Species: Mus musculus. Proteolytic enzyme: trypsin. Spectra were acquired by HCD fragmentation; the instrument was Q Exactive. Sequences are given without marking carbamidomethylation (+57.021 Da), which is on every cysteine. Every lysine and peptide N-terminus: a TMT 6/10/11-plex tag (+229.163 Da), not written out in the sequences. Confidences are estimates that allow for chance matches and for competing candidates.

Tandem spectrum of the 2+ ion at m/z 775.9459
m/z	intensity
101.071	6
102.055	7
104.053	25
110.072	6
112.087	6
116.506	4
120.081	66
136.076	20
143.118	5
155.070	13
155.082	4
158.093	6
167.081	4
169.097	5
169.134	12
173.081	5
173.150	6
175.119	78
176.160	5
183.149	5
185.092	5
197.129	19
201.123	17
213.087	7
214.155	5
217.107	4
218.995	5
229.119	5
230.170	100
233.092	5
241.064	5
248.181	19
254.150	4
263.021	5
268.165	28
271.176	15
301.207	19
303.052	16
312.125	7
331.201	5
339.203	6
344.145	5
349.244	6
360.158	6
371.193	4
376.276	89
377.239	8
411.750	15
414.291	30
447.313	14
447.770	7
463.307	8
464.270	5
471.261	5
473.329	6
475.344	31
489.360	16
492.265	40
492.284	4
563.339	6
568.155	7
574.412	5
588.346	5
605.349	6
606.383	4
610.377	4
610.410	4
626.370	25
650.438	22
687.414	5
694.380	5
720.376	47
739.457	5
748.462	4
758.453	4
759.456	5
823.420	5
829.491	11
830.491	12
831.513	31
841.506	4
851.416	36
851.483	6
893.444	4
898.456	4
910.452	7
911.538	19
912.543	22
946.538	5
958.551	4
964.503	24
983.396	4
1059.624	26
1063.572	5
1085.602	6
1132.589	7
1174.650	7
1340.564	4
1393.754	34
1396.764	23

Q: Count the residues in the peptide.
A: 11 residues in total.

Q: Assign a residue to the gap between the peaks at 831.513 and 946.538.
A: The interval measures 115.025 and matches aspartate (D), residue mass 115.027.

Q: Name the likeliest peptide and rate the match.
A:
  FDIDMLVSLLR - 99%

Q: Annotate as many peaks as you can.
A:
ion	m/z
y1	175.12
y7	831.51
y8	946.54
y9	1059.62
y10	1174.65
b1	377.24
b2	492.27
b3	605.35
b4	720.38
b5	851.42
b6	964.50
b7	1063.57
y1-NH3	158.09
y2-NH3	271.18
b8-H2O	1132.59
a1	349.24
a2	464.27
a5	823.42
DID internal	344.15
IDM internal	360.16
immonium M	104.05
immonium R-NH3	112.09
immonium F	120.08
cleaved tag	230.17

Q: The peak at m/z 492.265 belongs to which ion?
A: The peak at m/z 492.265 belongs to b2, i.e. the first 2 residues (FD), charge 1+.

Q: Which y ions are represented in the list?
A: y1, y7, y8, y9 and y10.